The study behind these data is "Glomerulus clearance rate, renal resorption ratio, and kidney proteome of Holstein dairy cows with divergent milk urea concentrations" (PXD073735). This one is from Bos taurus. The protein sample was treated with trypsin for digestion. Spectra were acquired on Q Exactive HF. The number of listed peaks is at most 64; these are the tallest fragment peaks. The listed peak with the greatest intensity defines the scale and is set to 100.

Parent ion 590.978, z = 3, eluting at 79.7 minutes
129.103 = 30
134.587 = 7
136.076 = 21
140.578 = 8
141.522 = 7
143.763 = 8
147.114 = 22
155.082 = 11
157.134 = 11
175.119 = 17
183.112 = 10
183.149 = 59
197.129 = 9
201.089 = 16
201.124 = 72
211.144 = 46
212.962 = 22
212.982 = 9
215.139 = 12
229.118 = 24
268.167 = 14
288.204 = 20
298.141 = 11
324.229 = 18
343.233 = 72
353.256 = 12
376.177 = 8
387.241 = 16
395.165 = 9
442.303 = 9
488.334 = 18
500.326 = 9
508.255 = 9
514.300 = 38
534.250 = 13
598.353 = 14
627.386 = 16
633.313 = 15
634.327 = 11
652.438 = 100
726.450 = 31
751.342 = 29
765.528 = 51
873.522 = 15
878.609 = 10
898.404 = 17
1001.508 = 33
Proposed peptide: HAADLQDFFVLPELR
Probability correct: 99%
Modified residues: none
Chemical formula: C82H123N21O23
Protein: Sorting nexin family member 21 (SNX21, A0AAA9TPI9)
Location: 229-243
Observed mass: 1769.912 Da
Fragment annotation:
175.119 → y(1)
288.204 → y(2)
376.177 → b(7) 2+
395.165 → b(4)
508.255 → b(5)
514.300 → y(4)
627.386 → y(5)
726.450 → y(6)
751.342 → b(7)
873.522 → y(7)
898.404 → b(8)